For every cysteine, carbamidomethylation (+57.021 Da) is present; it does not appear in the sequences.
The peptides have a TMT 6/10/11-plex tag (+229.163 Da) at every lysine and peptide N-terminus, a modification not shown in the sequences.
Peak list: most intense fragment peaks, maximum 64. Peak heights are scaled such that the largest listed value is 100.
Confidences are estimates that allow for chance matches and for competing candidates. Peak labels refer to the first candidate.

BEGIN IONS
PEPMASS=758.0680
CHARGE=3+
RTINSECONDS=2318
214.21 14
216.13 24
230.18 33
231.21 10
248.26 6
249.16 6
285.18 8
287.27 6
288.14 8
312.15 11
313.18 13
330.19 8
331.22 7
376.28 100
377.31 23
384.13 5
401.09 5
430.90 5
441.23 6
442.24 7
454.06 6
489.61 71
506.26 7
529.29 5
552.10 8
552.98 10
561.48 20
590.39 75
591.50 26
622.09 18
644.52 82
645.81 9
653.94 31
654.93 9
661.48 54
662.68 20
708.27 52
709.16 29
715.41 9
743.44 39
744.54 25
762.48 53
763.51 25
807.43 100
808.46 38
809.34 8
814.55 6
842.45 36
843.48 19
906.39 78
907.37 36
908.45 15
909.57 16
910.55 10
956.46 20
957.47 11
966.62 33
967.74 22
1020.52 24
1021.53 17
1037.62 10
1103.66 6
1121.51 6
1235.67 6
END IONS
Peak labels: 376.28 [y1] | 506.26 [b2] | 561.48 [b8^2] | 590.39 [y3] | 591.50 [y3 isotope] | 653.94 [b10^2] | 661.48 [y4] | 662.68 [y4 isotope] | 708.27 [b4] | 709.16 [b4 isotope] | 762.48 [y5] | 763.51 [y5 isotope] | 807.43 [b5] | 808.46 [b5 isotope] | 906.39 [b6] | 907.37 [b6 isotope] | 909.57 [y6] | 910.55 [y6 isotope] | 966.62 [y7] | 967.74 [y7 isotope] | 1020.52 [b7] | 1021.53 [b7 isotope] | 1037.62 [y8] | 1121.51 [b8]
Ranked matches:
  M(ox)ESDVVNTNAGFTATLK (0.99)
Modifications: oxidation on M1
Molecular formula: C92[13C]8H164N22[15N]2O33S
Precursor error: -0.0 ppm
Explained intensity: 58%
Bond coverage: 13 of 16
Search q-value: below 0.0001
Source protein: Sucrase-isomaltase, intestinal (Mgam, A0A571BF69)
Taxon: Mus musculus
Neutral mass: 2271.182 Da

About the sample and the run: Species sampled: Mus musculus. Protease: trypsin. Acquired on Orbitrap Eclipse. Fragments were measured at unit resolution, so match them within 0.5 m/z.